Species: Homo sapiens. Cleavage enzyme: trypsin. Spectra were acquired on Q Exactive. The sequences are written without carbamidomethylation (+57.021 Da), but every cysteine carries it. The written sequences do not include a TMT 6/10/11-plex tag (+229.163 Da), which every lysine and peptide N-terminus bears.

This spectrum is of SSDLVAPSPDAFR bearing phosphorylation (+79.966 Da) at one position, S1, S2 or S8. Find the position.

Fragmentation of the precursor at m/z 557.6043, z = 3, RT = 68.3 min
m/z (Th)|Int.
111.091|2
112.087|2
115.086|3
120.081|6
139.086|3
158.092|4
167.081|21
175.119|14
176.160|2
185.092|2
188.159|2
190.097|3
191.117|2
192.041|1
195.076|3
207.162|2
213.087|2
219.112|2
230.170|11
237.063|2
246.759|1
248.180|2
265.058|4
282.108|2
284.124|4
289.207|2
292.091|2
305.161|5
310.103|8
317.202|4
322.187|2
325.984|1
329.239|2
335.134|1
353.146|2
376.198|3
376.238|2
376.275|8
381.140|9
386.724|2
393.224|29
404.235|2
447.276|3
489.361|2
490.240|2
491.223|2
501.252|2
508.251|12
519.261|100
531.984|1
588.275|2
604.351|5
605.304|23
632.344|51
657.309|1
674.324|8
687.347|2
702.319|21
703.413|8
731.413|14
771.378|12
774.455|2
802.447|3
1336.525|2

Judged by b3 at 519.261, b4 at 632.344 and b5 at 731.413, the fit is to S8 and not to S2. Placement on S8 fits b3 at 519.261, b4 at 632.344 and b5 at 731.413; placement on S1 does not. Site: S8. Peptide: SSDLVAPS(ph)PDAFR.

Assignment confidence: very high
Peak identities: 175.119 -> y1 +R; 322.187 -> y2 +F; 393.224 -> y3 +A; 508.251 -> y4 +D; 605.304 -> y5 +P; 317.202 -> b1 +S; 404.235 -> b2 +S; 519.261 -> b3 +D; 632.344 -> b4 +L; 731.413 -> b5 +V; 802.447 -> b6 +A; 158.092 -> y1-NH3; 305.161 -> y2-NH3; 376.198 -> y3-NH3; 490.240 -> y4-H2O; 491.223 -> y4-NH3; 588.275 -> y5-NH3; 674.324 -> y6-H3PO4; 771.378 -> y7-H3PO4; 501.252 -> b3-H2O; 289.207 -> a1; 376.238 -> a2; 604.351 -> a4; 703.413 -> a5; 774.455 -> a6; 185.092 -> PD-CO internal; 191.117 -> AF-CO internal; 213.087 -> PD internal; 219.112 -> AF internal; 237.063 -> PS(ph)-CO internal; 265.058 -> PS(ph) internal; 284.124 -> PDA internal; 112.087 -> immonium R-NH3; 120.081 -> immonium F; 230.170 -> tag ion